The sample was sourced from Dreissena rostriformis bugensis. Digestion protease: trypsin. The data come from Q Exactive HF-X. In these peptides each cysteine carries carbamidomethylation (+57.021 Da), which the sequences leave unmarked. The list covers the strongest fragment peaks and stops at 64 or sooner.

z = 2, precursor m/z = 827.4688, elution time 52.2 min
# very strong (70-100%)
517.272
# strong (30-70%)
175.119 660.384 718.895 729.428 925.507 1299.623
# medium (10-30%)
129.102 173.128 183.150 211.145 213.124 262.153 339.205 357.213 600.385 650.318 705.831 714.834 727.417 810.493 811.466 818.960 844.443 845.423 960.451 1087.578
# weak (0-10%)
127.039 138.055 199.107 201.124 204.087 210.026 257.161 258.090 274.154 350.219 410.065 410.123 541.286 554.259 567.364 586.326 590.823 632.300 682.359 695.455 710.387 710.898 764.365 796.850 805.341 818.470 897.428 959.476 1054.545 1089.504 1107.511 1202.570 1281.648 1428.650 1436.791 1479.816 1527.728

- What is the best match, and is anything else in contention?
  SIPIRKDDEVQVVR
Match probability: 99%
Other possibilities: none

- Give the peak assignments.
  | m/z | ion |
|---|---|
| 173.128 | a2 |
| 175.119 | y1 |
| 201.124 | b2 |
| 257.161 | y2-NH3 |
| 567.364 | b5 |
| 600.385 | y5 |
| 682.359 | b12-NH3(2+) |
| 695.455 | b6 |
| 718.895 | y12-NH3(2+) |
| 727.417 | y12(2+) |
| 729.428 | y6 |
| 810.493 | b7 |
| 818.470 | parent-H2O(2+) |
| 818.960 | parent-NH3(2+) |
| 844.443 | y7 |
| 925.507 | b8 |
| 959.476 | y8 |
| 1054.545 | b9 |
| 1087.578 | y9 |
| 1436.791 | y12-NH3 |
| 1479.816 | b13 |

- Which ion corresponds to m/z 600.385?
  The ion at m/z 600.385 is y5, corresponding to the last 5 residues (VQVVR), charge 1+.

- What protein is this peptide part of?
  KOW domain-containing protein (DPMN_166102, A0A9D4EW81, Dreissena polymorpha), residues 46 to 59.

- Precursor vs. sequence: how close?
  The calculated m/z comes out at 827.4678, for an error of +1.3 ppm.